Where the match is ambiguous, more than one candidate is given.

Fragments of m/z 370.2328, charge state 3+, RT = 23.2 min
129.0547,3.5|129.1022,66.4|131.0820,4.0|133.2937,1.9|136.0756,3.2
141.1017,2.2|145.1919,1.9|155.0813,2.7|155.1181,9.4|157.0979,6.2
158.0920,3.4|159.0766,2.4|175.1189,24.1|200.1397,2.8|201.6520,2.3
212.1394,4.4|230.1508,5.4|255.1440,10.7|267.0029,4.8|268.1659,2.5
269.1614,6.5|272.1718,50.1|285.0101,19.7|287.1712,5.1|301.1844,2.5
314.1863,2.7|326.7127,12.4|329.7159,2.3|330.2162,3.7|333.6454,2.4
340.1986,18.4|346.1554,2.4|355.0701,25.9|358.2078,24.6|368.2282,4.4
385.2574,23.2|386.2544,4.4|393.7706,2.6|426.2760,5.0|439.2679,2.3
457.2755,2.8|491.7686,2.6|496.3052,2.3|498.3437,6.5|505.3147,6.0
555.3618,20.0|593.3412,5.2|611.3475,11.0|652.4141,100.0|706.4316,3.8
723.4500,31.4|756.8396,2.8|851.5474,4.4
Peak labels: 175.1189 y1; 272.1718 y2; 385.2574 y3; 498.3437 y4; 555.3618 y5; 652.4141 y6; 326.7127 y6 2+; 723.4500 y7; 851.5474 y8; 426.2760 y8 2+; 505.3147 y10 2+; 157.0979 b2; 457.2755 b5; 611.3475 b7; 158.0920 y1-NH3; 255.1440 y2-NH3; 496.3052 y10-H2O 2+; 368.2282 b4-H2O; 439.2679 b5-H2O; 593.3412 b7-H2O; 706.4316 b8-H2O; 129.1022 a2; 230.1508 a3; 131.0820 GT-CO internal; 155.0813 PG internal; 159.0766 GT internal; 200.1397 KA internal; 268.1659 PGI internal; 269.1614 GTK-H2O internal; 287.1712 GTK internal; 301.1844 TKA internal; 358.2078 GTKA internal
Best hit: VGTKAPGIIPR
Confidence: confident, 99%
Runners-up: nothing close
Precursor mass error: +0.1 ppm
Share of listed intensity explained: 79%
Bonds covered: 10 of 10
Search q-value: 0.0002
Precursor neutral mass: 1107.677 Da
Residues the ladder does not order: none

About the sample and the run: Proteins were subjected to digestion with trypsin. Instrument = Q Exactive HF.